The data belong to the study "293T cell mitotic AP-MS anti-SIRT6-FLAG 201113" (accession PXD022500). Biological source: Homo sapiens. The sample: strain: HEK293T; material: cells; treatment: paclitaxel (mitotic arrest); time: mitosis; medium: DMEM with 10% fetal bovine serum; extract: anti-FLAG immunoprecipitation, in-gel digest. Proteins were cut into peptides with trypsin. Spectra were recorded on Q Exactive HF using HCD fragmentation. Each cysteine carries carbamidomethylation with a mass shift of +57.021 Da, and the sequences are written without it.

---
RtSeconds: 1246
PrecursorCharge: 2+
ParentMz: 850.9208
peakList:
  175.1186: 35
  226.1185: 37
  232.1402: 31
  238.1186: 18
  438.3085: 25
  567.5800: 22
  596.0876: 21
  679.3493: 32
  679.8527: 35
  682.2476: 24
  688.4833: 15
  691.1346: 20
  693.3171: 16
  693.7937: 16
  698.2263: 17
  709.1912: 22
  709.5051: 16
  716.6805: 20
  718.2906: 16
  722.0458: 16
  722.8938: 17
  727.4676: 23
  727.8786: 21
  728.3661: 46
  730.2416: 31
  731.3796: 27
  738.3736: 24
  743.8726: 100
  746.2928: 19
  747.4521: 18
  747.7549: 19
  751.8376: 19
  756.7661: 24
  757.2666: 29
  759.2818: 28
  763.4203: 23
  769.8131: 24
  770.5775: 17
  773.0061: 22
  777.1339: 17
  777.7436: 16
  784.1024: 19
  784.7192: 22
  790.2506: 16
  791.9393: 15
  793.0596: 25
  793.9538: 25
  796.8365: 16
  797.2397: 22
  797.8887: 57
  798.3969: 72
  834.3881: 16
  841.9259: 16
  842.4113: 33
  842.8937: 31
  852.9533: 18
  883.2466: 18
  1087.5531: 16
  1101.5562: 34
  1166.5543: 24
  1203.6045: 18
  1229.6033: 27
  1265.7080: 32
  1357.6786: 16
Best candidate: VDENRSEFLLHEGR (0.90)
PTMs: none
Molecular formula: C72H113N23O25
Mass error: -0.4 ppm
Cleavages seen: 6 of 13
Protein: AT-rich interactive domain-containing protein 1B (ARID1B, Q8NFD5)
Measured neutral mass: 1699.827 Da
Order taken from the database: V1-D2, N4-R5, S6-L10, H11-E12
Fragment assignments: 743.8726 (y(12)++) | 175.1186 (y(1)) | 679.8527 (y(11)++ M+1) | 842.4113 (precursor-NH3++) | 679.3493 (y(11)++) | 232.1402 (y(2)) | 1203.6045 (b(10)) | 1087.5531 (y(9))